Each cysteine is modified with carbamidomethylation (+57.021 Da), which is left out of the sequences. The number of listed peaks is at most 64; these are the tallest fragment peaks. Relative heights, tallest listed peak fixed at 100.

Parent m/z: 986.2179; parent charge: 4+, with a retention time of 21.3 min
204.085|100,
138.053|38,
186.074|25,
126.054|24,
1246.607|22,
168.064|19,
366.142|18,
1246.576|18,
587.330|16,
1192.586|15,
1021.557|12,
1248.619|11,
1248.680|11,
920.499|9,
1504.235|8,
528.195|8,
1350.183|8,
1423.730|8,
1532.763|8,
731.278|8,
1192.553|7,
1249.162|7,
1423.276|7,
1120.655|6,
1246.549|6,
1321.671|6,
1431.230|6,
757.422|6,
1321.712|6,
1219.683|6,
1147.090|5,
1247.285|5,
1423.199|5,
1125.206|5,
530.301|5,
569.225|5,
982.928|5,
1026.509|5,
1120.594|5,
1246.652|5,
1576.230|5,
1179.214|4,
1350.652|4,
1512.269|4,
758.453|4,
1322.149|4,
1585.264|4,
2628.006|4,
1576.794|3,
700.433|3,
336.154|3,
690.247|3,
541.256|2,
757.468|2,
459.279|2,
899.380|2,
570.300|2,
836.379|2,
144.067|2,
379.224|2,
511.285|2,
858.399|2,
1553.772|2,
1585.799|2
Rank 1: IKPDGSNFTNVVTYGIGANGIR plus an N-glycan near 1648 Da; its composition is open, taking the precursor as the M+1 isotope peak
Assignment confidence: 0.90
Assignments: 138.053 HexNAc fragment oxonium, 144.067 HexNAc fragment oxonium, 168.064 HexNAc-2H2O oxonium, 186.074 HexNAc-H2O oxonium, 204.085 HexNAc oxonium, 366.142 HexHexNAc oxonium, 379.224 y8^2, 511.285 b5, 528.195 Hex2HexNAc oxonium, 530.301 y5, 570.300 y6-NH3, 587.330 y6, 757.422 y8, 920.499 y9, 1021.557 y10, 1026.509 y20^2, 1120.594 y11, 1147.090 Y0^2, 1219.683 y12, 1248.619 Y1^2, 1321.671 Y1+Fuc^2, 1350.183 Y2^2, 1423.199 Y2+Fuc^2, 1431.230 Y3^2, 1576.794 b15-NH3

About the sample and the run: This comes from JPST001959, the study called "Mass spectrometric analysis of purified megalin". Organism: Rattus rattus. Megalin was purified from rat tissue and analysed by mass spectrometry to identify co-purified proteins that may be endogenous ligands. The study consists of a single run of the purified megalin preparation. The sample: extract: purified megalin with co-purified proteins. The protein sample was treated with trypsin for digestion. Measurements were performed with TripleTOF 5600 as the instrument.